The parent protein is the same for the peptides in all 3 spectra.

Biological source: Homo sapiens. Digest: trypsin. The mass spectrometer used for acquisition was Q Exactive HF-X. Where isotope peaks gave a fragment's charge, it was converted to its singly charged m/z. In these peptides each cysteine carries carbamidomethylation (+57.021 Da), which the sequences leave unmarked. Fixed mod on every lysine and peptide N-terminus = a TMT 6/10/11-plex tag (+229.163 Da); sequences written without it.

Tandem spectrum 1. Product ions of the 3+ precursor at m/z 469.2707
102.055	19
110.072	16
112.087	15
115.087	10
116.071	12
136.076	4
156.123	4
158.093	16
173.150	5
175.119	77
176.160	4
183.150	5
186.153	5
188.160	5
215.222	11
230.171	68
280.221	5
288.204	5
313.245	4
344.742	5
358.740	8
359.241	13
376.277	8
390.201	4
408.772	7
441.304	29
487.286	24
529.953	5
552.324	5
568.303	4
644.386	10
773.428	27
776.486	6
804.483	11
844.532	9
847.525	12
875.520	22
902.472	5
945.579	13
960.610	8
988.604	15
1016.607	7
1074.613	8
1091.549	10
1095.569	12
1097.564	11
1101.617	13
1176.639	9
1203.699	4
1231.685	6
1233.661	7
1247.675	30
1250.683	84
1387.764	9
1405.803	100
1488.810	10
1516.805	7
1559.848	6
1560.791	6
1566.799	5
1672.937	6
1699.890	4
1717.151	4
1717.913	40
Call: CGKALNER
Conf.: confident
Assigned peaks: 175.119 y1; 1016.607 y7; 390.201 b1; 804.483 b3; 875.520 b4; 988.604 b5; 1231.685 b7; 158.093 y1-NH3; 776.486 a3; 847.525 a4; 960.610 a5; 1203.699 a7; 1405.803 precursor; 102.055 Imm-E; 112.087 Imm-R-NH3; 230.171 whole tag

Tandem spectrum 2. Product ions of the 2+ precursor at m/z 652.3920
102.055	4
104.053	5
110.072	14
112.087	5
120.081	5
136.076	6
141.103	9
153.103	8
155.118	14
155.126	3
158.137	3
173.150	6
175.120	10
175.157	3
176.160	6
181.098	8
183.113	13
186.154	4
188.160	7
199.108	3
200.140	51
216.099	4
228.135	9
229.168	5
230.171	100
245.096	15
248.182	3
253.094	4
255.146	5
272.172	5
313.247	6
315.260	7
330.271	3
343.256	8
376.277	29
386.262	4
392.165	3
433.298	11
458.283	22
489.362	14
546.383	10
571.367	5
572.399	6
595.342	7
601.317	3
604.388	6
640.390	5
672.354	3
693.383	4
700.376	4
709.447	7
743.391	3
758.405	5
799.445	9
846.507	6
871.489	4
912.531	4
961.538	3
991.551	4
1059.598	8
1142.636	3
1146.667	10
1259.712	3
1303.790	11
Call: IDHYLGK
Conf.: confident
Assigned peaks: 376.277 y1; 433.298 y2; 546.383 y3; 709.447 y4; 846.507 y5; 961.538 y6; 343.256 b1; 458.283 b2; 595.342 b3; 758.405 b4; 871.489 b5; 315.260 a1; 110.072 Imm-H; 136.076 Imm-Y; 230.171 whole tag

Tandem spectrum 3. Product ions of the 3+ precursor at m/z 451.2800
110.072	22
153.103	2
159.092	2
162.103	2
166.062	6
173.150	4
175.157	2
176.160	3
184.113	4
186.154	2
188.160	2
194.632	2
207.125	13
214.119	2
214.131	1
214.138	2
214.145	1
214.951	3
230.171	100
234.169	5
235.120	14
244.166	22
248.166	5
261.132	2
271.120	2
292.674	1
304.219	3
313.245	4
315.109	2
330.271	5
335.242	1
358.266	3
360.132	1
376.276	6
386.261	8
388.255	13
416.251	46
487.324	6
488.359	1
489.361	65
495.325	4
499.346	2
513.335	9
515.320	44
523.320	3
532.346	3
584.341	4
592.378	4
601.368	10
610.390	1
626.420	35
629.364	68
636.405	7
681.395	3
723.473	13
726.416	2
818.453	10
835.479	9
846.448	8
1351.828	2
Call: WVNPHKL
Conf.: probable
Assigned peaks: 489.361 y2; 626.420 y3; 723.473 y4; 416.251 b1; 515.320 b2; 629.364 b3; 726.416 b4; 846.448 b5-NH3; 388.255 a1; 487.324 a2; 601.368 a3; 1351.828 precursor; 207.125 int(PH-CO); 214.119 int(VN); 235.120 int(PH); 495.325 int(HK); 592.378 int(PHK); 110.072 Imm-H; 159.092 Imm-W; 230.171 whole tag

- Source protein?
  Glucose-6-phosphate 1-dehydrogenase (G6PD, P11413).

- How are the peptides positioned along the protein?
  IDHYLGK (199-205), CGKALNER (358-365), WVNPHKL (509-515).

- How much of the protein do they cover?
  Residue count: 22 covered of 515 total (4%).